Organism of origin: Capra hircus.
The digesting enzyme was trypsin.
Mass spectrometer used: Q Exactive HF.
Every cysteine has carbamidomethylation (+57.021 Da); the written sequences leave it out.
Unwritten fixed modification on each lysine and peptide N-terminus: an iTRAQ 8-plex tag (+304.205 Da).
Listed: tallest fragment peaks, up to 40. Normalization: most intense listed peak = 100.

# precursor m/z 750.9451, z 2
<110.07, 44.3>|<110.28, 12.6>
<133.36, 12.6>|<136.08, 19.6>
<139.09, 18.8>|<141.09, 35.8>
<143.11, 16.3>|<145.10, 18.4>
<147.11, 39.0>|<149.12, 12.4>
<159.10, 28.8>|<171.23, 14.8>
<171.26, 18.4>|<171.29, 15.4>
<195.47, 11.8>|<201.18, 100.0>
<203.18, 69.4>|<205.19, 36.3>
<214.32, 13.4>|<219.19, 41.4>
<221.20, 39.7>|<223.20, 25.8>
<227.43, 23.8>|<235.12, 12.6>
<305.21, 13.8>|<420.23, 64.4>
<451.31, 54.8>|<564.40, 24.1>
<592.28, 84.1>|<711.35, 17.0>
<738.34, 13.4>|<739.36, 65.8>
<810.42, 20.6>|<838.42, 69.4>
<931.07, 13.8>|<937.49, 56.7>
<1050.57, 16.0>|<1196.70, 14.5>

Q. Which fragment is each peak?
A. y1 +K 451.31, y2 +L 564.40, b1 +D 420.23, b3 +GD 592.28, b4 +F 739.36, b5 +V 838.42, b6 +V 937.49, b7 +L 1050.57, a4 711.35, a5 810.42, whole tag 305.21

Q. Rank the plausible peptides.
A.
- DGDFVVLK [almost certain]

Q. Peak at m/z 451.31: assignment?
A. Ion: y1. m/z: 451.31. Corresponds to the last residue (K), charge 1+.

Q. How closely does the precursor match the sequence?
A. Since the calculated m/z is 750.9477, the error works out to -3.5 ppm.

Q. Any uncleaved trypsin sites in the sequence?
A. None.

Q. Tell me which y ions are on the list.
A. y1 and y2.